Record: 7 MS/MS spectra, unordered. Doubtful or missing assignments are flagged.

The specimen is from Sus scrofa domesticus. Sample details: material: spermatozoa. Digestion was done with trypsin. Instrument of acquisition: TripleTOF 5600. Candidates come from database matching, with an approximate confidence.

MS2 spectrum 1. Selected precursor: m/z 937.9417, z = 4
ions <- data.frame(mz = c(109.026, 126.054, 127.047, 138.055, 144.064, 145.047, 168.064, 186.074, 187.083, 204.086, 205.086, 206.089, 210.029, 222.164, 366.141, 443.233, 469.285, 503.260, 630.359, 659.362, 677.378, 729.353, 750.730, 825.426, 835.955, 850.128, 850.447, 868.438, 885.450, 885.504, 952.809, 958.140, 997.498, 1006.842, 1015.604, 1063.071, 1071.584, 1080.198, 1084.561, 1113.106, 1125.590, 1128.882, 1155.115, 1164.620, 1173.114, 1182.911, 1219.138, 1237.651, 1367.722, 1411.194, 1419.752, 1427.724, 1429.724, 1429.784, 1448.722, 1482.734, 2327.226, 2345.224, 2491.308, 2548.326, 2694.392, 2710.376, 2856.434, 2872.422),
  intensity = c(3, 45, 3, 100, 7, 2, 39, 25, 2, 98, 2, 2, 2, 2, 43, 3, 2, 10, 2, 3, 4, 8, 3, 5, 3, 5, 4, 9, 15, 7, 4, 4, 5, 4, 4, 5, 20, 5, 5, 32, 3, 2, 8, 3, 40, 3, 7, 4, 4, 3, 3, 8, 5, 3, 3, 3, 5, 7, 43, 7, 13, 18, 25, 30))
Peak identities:
* 503.260 = y5
* 659.362 = y6
* 885.450 = y8
* 443.233 = y8++
* 677.378 = y12++
* 835.955 = y15++
* 868.438 = y8-NH3
* 138.055 = oxonium HexNAc fragment
* 144.064 = oxonium HexNAc fragment
* 168.064 = oxonium HexNAc-2H2O
* 186.074 = oxonium HexNAc-H2O
* 204.086 = oxonium HexNAc
* 366.141 = oxonium HexHexNAc
* 958.140 = Y4+++
* 1071.584 = Y0++
* 1173.114 = Y1++
* 2345.224 = Y1
* 2491.308 = Y1+Fuc
* 2548.326 = Y2
* 2694.392 = Y2+Fuc
* 2710.376 = Y3
* 2872.422 = Y4
Best hit: KKN[+1606.5867]TSTELIIEPERPSSGR (90%)

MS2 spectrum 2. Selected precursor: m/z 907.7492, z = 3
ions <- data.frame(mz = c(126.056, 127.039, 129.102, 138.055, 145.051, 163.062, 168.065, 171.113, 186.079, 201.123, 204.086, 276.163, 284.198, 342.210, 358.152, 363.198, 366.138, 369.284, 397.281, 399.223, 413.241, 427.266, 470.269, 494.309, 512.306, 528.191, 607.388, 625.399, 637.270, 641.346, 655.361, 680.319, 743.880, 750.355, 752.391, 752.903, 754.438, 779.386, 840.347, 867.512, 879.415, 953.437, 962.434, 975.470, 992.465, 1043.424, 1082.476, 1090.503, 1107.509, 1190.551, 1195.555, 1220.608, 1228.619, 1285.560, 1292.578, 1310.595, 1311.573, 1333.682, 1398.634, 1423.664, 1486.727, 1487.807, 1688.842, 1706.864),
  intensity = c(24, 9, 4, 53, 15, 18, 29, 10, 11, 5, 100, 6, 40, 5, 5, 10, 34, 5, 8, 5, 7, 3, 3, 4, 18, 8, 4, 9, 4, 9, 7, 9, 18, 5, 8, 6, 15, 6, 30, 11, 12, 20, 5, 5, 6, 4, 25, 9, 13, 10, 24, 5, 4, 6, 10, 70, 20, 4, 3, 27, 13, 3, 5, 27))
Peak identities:
* 276.163 = y2
* 363.198 = y3
* 637.270 = y5
* 750.355 = y6
* 879.415 = y7
* 992.465 = y8
* 1107.509 = y9
* 1220.608 = y10
* 1333.682 = y11
* 171.113 = b2
* 284.198 = b3
* 397.281 = b4
* 512.306 = b5
* 625.399 = b6
* 754.438 = b7
* 867.512 = b8
* 1228.619 = b11
* 975.470 = y8-NH3
* 1090.503 = y9-NH3
* 607.388 = b6-H2O
* 369.284 = a4
* 138.055 = oxonium HexNAc fragment
* 168.065 = oxonium HexNAc-2H2O
* 186.079 = oxonium HexNAc-H2O
* 204.086 = oxonium HexNAc
* 366.138 = oxonium HexHexNAc
* 528.191 = oxonium Hex2HexNAc
* 752.391 = Y0++
* 1706.864 = Y1
* 413.241 = int(ALID)
Best hit: VALIDLELC[+57.0215]NSTR, glycosylated (about 1216 Da of glycan, composition uncertain), taking the precursor as the M+1 isotope peak (90%)

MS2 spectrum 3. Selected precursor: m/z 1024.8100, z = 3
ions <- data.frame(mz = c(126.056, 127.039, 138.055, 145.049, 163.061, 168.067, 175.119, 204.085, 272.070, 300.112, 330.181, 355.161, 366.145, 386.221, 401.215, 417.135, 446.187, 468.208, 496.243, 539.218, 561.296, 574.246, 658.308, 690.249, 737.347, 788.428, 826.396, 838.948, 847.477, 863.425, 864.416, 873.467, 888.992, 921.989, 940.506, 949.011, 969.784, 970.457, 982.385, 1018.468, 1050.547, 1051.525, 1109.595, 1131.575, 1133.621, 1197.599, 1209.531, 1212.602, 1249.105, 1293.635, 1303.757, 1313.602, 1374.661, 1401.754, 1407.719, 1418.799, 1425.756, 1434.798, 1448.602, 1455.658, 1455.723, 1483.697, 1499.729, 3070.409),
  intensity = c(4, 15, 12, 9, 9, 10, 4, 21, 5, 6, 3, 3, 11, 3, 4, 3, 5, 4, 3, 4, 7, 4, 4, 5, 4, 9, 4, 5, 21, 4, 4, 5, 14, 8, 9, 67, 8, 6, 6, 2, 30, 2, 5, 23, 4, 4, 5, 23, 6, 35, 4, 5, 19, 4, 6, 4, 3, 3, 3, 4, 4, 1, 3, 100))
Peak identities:
* 175.119 = y1
* 1133.621 = y9
* 1303.757 = y11
* 1418.799 = y12
* 561.296 = b5
* 788.428 = b7
* 1401.754 = y12-NH3
* 658.308 = b6-NH3
* 138.055 = oxonium HexNAc fragment
* 168.067 = oxonium HexNAc-2H2O
* 204.085 = oxonium HexNAc
* 366.145 = oxonium HexHexNAc
* 847.477 = Y0++
* 949.011 = Y1++
* 1050.547 = Y2++
* 1131.575 = Y3++
* 1212.602 = Y4++
* 1293.635 = Y5++
Best hit: KFDVANIQN[+1378.4757]FTLKR (90%)

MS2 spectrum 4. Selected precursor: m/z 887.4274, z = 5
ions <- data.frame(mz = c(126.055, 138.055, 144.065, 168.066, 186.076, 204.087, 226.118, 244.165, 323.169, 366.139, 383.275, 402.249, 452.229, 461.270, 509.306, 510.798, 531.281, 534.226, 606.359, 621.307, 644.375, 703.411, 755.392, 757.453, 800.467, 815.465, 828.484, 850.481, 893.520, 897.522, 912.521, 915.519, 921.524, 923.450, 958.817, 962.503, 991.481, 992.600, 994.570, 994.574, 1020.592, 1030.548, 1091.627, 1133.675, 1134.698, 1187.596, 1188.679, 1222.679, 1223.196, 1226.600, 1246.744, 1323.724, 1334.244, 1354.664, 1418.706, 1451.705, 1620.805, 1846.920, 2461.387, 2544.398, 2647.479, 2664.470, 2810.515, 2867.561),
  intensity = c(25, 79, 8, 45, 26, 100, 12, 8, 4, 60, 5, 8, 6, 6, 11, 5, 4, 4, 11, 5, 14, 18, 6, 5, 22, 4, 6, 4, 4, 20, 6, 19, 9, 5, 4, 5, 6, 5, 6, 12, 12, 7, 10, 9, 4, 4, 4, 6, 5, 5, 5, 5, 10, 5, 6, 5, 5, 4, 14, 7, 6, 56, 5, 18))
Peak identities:
* 402.249 = y3
* 531.281 = y4
* 644.375 = y5
* 757.453 = y6
* 828.484 = y7
* 915.519 = y8
* 1030.548 = y9
* 383.275 = b3
* 850.481 = b7
* 921.524 = b8
* 461.270 = b8++
* 1020.592 = b9
* 510.798 = b9++
* 1133.675 = b10
* 1246.744 = b11
* 897.522 = y8-H2O
* 992.600 = a9
* 138.055 = oxonium HexNAc fragment
* 144.065 = oxonium HexNAc fragment
* 168.066 = oxonium HexNAc-2H2O
* 186.076 = oxonium HexNAc-H2O
* 204.087 = oxonium HexNAc
* 366.139 = oxonium HexHexNAc
* 2461.387 = Y0
* 2664.470 = Y1
* 2810.515 = Y1+Fuc
* 2867.561 = Y2
Best hit: LLRPNQQAVILAN[+1971.7189]DSAILEVQR (90%)

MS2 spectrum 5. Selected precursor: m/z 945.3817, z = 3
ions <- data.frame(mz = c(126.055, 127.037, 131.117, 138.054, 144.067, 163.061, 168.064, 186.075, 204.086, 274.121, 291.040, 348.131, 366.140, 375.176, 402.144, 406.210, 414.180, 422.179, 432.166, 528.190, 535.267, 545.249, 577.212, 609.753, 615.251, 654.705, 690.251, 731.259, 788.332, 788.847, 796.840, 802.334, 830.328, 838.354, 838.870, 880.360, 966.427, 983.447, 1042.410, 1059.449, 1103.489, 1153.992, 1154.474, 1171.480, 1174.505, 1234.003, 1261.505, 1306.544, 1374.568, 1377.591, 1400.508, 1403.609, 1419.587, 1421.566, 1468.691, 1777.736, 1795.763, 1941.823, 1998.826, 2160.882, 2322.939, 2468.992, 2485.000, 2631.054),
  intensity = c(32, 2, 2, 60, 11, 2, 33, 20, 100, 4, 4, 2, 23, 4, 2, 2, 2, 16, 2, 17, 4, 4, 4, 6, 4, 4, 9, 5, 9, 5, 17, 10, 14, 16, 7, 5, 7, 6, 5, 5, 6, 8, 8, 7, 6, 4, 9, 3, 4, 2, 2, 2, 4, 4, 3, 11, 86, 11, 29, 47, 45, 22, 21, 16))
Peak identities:
* 422.179 = y3
* 535.267 = y4
* 609.753 = y10++
* 274.121 = b2
* 375.176 = b3
* 830.328 = b7
* 1171.480 = b10
* 1154.474 = b10-NH3
* 802.334 = a7
* 138.054 = oxonium HexNAc fragment
* 144.067 = oxonium HexNAc fragment
* 168.064 = oxonium HexNAc-2H2O
* 186.075 = oxonium HexNAc-H2O
* 204.086 = oxonium HexNAc
* 366.140 = oxonium HexHexNAc
* 528.190 = oxonium Hex2HexNAc
* 796.840 = Y0++
* 1795.763 = Y1
* 1941.823 = Y1+Fuc
* 1998.826 = Y2
* 2160.882 = Y3
* 2322.939 = Y4
* 2485.000 = Y5
Best hit: LC[+57.0215]TC[+57.0215]SAHNN[+1241.4545]ISC[+57.0215]R (90%)

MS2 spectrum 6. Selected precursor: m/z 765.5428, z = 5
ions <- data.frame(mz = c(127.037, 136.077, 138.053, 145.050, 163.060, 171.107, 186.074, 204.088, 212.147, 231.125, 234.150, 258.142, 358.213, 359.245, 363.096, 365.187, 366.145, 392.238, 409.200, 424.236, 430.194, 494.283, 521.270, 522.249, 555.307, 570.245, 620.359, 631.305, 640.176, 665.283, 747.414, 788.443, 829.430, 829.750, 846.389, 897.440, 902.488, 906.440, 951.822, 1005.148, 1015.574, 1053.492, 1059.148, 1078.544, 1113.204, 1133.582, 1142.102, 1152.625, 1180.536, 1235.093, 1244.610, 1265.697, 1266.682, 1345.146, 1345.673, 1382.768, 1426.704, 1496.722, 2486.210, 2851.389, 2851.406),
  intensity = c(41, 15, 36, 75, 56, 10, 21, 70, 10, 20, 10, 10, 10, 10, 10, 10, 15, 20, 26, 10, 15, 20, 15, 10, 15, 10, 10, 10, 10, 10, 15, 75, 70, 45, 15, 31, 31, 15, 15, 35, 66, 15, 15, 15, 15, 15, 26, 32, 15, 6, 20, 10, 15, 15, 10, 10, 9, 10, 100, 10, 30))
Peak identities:
* 359.245 = y3
* 620.359 = y5
* 788.443 = y7
* 902.488 = y8
* 1015.574 = y9
* 1152.625 = y10
* 1265.697 = y11
* 138.053 = oxonium HexNAc fragment
* 186.074 = oxonium HexNAc-H2O
* 204.088 = oxonium HexNAc
* 366.145 = oxonium HexHexNAc
* 1005.148 = Y4+++
* 1059.148 = Y5+++
* 1345.146 = Y2++
* 2486.210 = Y1
* 2851.389 = Y3
* 136.077 = imm Y
Best hit: KHWN[+1540.5285]SSDYLHLNPANFAIR (90%)

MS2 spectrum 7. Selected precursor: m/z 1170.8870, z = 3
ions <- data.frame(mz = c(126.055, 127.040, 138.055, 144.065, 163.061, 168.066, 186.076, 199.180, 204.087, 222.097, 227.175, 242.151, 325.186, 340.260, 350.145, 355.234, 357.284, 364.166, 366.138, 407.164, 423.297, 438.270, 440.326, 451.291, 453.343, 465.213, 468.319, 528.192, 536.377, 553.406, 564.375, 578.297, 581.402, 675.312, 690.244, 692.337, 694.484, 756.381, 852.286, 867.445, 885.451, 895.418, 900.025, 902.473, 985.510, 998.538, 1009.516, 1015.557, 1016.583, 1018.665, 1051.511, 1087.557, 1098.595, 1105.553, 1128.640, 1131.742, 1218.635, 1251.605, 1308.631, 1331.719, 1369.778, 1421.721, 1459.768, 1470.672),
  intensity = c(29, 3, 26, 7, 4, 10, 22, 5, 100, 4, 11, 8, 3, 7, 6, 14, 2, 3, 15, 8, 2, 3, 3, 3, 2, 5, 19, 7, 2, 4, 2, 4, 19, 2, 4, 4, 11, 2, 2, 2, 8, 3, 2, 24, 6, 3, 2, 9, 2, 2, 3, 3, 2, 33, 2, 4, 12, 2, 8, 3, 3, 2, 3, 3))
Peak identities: none made
Best hit: unidentified